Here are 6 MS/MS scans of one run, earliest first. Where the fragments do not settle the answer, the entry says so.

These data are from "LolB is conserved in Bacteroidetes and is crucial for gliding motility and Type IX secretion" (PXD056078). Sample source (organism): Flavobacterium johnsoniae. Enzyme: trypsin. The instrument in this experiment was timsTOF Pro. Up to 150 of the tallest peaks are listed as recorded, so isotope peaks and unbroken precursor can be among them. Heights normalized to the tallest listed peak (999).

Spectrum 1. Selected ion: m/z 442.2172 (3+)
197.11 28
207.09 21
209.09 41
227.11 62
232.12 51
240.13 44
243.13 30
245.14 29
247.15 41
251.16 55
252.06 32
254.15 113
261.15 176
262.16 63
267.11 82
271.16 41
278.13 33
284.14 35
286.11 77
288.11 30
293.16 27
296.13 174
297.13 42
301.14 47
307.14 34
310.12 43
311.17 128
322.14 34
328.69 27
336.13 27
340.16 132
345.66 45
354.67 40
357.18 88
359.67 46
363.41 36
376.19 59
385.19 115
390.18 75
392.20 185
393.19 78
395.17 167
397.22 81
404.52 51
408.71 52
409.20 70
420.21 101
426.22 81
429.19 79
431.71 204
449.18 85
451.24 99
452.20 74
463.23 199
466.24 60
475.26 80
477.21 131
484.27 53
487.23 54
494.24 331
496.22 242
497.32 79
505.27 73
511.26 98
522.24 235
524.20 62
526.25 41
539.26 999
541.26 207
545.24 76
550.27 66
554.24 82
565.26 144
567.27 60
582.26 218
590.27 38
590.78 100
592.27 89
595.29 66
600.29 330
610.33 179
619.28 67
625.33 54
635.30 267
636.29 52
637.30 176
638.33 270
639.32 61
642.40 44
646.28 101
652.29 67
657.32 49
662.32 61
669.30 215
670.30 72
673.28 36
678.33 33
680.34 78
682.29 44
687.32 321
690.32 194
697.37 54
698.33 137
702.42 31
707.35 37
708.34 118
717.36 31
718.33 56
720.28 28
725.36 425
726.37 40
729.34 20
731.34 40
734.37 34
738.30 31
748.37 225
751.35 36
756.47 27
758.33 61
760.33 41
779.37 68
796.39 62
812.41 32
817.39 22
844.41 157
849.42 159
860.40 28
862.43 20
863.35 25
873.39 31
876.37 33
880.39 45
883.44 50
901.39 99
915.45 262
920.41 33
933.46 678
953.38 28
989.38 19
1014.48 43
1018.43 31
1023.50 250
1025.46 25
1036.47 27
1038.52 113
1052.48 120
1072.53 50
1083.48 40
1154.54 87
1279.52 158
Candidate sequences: unassigned
Precursor neutral mass: 1323.630 Da

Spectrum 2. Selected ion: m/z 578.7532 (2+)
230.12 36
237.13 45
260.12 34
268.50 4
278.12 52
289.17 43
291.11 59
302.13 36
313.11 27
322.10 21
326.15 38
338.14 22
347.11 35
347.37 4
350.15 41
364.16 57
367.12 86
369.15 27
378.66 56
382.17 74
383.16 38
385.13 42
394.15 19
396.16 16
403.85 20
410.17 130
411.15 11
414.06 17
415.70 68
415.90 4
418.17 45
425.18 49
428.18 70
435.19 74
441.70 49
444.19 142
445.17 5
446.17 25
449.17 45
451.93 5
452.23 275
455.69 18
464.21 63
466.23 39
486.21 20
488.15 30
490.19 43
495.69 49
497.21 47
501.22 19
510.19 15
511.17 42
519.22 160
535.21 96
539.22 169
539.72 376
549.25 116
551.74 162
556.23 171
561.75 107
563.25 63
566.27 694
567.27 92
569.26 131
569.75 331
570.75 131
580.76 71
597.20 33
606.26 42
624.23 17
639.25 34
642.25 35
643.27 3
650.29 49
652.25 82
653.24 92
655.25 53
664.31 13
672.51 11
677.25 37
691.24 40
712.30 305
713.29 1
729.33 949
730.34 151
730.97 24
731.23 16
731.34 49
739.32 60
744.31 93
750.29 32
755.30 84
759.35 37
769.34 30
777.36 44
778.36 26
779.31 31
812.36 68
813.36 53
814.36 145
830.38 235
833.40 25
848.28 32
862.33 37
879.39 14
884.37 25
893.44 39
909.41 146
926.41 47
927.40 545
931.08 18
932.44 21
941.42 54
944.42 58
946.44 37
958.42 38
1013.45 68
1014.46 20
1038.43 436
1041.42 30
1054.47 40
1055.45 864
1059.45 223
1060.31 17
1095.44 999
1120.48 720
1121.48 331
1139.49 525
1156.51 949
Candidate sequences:
#1 TQN(-nh3)TYNYNR 0.50
#2 TQ(-nh3)NTYNYNR 0.25
#3 something else 0.25
Precursor neutral mass: 1155.492 Da
Assigned peaks (first sequence): 1156.51 precursor, 729.33 y5, 1055.45 y8, 566.27 y4, 927.40 y7, 1038.43 y8-NH3, 569.75 precursor-H2O²⁺, 712.30 y5-NH3, 452.23 y3, 830.38 y6, 519.22 y8-H2O²⁺, 730.34 y5 13C, 410.17 b4-H2O, 549.25 y4-NH3, 567.27 y4 13C, 435.19 y3-NH3, 428.18 b4, 812.36 y6-H2O, 464.21 y7²⁺, 813.36 y6-H2O 13C, 731.34 y5 13C2, 490.19 int. QN(-nh3)TY, 289.17 y2, 230.12 b2, 455.69 y7-NH3²⁺, 411.15 b4-NH3

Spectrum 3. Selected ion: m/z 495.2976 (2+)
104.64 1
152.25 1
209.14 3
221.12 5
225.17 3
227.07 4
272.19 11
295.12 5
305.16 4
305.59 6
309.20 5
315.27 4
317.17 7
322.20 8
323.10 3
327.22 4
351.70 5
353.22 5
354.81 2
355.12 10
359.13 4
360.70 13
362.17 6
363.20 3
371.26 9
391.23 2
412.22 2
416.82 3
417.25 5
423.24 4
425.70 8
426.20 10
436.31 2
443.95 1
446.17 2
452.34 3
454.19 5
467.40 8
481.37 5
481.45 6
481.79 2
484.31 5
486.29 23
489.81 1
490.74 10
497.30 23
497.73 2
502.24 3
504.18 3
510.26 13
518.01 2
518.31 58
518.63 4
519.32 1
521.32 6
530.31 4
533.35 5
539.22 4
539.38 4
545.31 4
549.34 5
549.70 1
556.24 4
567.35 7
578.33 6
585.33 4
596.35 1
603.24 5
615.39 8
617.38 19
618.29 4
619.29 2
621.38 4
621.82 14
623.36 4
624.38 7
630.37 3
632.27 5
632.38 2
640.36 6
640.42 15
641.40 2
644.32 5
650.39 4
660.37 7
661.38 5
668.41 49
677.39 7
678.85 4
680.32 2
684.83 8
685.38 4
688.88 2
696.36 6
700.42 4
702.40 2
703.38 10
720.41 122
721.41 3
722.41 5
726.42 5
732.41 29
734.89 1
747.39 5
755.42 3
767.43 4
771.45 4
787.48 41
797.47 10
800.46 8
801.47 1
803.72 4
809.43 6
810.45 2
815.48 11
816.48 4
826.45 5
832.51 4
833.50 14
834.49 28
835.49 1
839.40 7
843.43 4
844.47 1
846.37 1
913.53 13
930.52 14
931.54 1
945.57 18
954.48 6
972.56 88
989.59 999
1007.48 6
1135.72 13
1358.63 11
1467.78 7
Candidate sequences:
#1 RIPLSTFR 0.90
Molecular formula: C45H76N14O11; Monoisotopic mass: 988.5818 Da; Mass error: -1.2 ppm; Explained intensity: 59%; Bonds covered: 6 of 7; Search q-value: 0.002; Precursor neutral mass: 988.581 Da; Specificity: one end was not made by the enzyme
Assigned peaks: 989.59 precursor, 720.41 y6, 668.41 b6, 510.26 y4, 815.48 b7, 703.38 y6-NH3, 797.47 b7-H2O, 417.25 y7²⁺, 351.70 y6-H2O²⁺, 305.16 y2-NH3, 623.36 y5, 816.48 b7 13C, 721.41 y6 13C, 702.40 y6-H2O

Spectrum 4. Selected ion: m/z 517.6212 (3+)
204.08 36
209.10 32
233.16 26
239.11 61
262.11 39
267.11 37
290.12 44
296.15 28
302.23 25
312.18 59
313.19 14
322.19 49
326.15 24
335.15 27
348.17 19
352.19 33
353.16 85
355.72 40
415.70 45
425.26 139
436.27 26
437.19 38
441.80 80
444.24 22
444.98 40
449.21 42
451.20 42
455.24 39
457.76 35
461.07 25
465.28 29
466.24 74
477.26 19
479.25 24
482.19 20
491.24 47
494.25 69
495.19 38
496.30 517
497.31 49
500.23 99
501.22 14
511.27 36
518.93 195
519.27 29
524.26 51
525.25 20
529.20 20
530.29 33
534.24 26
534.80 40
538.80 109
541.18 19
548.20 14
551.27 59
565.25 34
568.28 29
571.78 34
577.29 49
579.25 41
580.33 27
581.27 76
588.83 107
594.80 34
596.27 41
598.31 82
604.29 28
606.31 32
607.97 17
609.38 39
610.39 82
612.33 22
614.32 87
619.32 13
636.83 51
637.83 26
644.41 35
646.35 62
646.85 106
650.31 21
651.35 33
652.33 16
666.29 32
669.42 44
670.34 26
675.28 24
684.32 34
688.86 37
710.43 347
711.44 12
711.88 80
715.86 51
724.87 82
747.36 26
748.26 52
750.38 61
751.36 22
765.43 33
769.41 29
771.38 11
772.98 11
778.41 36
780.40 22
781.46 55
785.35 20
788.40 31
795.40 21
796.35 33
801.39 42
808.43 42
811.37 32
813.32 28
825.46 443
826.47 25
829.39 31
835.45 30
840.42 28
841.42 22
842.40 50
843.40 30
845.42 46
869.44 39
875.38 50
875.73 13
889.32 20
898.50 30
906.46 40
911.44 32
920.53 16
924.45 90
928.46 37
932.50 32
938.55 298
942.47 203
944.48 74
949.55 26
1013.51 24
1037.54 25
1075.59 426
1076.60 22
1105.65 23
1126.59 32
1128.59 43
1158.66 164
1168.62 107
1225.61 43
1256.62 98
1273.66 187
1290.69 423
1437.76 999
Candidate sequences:
#1 LFNTHIDTLAIHR 0.99
Molecular formula: C70H111N21O19; Monoisotopic mass: 1549.8365 Da; Mass error: +3.4 ppm; Explained intensity: 48%; Bonds covered: 11 of 12; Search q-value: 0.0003; Precursor neutral mass: 1549.842 Da; Specificity: one end was not made by the enzyme
Assigned peaks: 1437.76 y12, 496.30 y4, 825.46 y7, 1075.59 y9, 1290.69 y11, 710.43 y6, 938.55 y8, 942.47 b8, 1273.66 y11-NH3, 425.26 y3, 588.83 y10²⁺, 500.23 int. FNTH, 924.45 b8-H2O, 353.16 int. NTH, 312.18 y2, 497.31 y4 13C, 808.43 y7-NH3, 596.27 b5-NH3, 355.72 y6²⁺, 609.38 y5, 1126.59 b10, 1037.54 b9-H2O, 1076.60 y9 13C, 920.53 y8-H2O, 711.44 y6 13C

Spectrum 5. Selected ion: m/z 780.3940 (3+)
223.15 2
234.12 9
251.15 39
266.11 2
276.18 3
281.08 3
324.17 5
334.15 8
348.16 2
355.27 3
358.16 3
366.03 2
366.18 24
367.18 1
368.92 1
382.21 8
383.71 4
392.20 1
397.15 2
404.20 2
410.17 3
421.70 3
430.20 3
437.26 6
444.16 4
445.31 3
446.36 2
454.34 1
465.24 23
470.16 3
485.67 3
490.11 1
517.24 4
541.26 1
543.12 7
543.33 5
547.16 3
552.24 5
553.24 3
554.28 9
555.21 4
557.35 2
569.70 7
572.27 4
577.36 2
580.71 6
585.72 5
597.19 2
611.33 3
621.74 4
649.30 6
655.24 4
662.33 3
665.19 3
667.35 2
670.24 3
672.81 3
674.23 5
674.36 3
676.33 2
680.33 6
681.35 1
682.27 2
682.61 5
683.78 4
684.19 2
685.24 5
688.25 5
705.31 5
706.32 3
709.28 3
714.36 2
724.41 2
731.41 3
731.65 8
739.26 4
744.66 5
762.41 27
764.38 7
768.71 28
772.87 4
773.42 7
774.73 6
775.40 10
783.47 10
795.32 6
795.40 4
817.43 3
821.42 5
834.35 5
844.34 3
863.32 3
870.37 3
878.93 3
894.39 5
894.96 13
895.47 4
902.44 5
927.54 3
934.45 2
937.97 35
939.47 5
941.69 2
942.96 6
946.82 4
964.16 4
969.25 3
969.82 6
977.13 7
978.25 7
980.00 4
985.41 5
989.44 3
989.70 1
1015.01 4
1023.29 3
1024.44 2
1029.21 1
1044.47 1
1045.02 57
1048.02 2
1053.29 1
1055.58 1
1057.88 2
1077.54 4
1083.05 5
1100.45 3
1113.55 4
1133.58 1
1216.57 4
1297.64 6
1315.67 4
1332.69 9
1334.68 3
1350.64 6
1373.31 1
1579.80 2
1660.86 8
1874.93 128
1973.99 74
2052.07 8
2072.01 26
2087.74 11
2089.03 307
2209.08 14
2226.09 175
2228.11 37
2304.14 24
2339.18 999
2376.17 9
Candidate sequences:
#1 LHDVSQDVIVNIEDC(cam)GTLRGV 0.60
#2 something else 0.40
Precursor neutral mass: 2338.160 Da
Assigned peaks: 2339.18 precursor, 2089.03 y19, 2226.09 y20, 1874.93 y17, 1973.99 y18, 1045.02 y19²⁺, 251.15 b2, 937.97 y17²⁺, 2072.01 y19-NH3, 366.18 b3, 465.24 b4, 2209.08 y20-NH3, 764.38 y14-NH3²⁺, 774.73 precursor-NH3³⁺, 680.33 b6, 1083.05 b19²⁺, 821.42 y15-H2O²⁺, 1113.55 y20²⁺, 1216.57 y11-NH3, 358.16 int. IED, 989.44 y9-NH3, 662.33 b6-H2O, 667.35 b12²⁺, 348.16 b3-H2O, 714.36 y13-H2O²⁺, 367.18 b3 13C

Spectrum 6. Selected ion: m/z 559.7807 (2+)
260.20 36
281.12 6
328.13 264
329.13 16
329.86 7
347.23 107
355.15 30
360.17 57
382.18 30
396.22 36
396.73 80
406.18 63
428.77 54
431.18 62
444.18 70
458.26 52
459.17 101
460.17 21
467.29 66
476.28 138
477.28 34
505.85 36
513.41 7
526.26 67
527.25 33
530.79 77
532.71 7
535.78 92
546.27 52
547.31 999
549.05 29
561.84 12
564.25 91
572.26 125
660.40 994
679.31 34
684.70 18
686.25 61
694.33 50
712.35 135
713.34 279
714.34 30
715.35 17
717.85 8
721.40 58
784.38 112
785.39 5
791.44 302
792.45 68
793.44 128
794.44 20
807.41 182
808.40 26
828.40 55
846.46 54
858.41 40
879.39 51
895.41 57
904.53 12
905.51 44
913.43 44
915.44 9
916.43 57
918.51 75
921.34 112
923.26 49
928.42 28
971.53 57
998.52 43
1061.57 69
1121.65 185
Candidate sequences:
#1 C(pyrocam)ALMIAESLK 0.70
#2 something else 0.30
Precursor neutral mass: 1117.547 Da
Assigned peaks: 547.31 y5, 660.40 y6, 791.44 y7, 328.13 b3, 476.28 y4, 572.26 b5, 347.23 y3, 459.17 b4, 792.45 y7 13C, 431.18 a4, 458.26 y4-H2O, 396.22 y7²⁺, 260.20 y2, 477.28 y4 13C, 460.17 b4 13C, 329.13 b3 13C, 904.53 y8